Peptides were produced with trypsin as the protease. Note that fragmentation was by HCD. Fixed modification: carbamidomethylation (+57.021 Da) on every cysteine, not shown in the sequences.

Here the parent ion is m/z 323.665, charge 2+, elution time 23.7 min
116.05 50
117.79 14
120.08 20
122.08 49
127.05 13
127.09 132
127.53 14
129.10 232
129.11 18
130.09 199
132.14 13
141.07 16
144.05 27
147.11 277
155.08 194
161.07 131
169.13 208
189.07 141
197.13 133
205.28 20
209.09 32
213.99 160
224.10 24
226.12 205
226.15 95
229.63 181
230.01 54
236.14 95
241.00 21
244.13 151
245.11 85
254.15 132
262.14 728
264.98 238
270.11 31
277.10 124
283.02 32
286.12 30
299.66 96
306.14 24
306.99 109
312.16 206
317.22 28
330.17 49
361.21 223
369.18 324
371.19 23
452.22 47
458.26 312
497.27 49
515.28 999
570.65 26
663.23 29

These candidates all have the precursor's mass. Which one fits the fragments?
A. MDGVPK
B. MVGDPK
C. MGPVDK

C

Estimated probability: 98%
Peaks accounted for: 515.28 y5+, 262.14 y2+, 369.18 int(GPVD), 458.26 y4+, 147.11 y1+, 129.10 y1-H2O+, 361.21 y3+, 169.13 int(PV-CO), 312.16 int(PVD), 130.09 y1-NH3+, 155.08 int(GP), 229.63 y4++, 244.13 y2-H2O+, 189.07 b2+, 197.13 int(PV), 127.09 int(GP-CO), 254.15 int(GPV), 161.07 a2+, 245.11 y2-NH3+, 497.27 y5-H2O+, 286.12 b3+